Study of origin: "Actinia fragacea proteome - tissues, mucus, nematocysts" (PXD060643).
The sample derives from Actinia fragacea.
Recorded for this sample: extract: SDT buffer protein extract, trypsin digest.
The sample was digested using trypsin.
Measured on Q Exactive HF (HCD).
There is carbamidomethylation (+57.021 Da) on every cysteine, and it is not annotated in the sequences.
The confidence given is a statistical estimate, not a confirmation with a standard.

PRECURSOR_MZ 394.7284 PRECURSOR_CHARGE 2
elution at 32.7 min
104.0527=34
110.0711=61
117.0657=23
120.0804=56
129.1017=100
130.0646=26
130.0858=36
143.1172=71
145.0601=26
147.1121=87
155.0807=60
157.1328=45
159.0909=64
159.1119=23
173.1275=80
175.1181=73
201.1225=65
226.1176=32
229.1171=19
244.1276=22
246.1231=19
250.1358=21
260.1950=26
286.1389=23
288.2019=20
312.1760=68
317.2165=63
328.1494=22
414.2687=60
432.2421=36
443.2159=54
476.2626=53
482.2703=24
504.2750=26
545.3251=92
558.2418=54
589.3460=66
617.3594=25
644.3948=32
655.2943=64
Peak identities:
y1 +K	147.1121
y2 +L	260.1950
y3 +G	317.2165
y4 +D	432.2421
y5 +L	545.3251
y6 +V	644.3948
b2 +GS	145.0601
b3 +V	244.1276
y1-H2O	129.1017
y1-NH3	130.0858
b3-H2O	226.1176
a2	117.0657
int LDG	286.1389
Peptide matches:
1. GSVLDGLK (near certain, 99%)
Modified residues: none
Molecular formula: C34H61N9O12
Theoretical neutral mass: 787.4440 Da
Explained intensity: 32%
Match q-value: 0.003
From protein: EH domain-containing protein 3-like (LOC116288121, A0A6P8H2U9)
Observed mass: 787.442 Da
Peptide ends: one end was not made by the enzyme
Order not shown by the fragments: G1-S2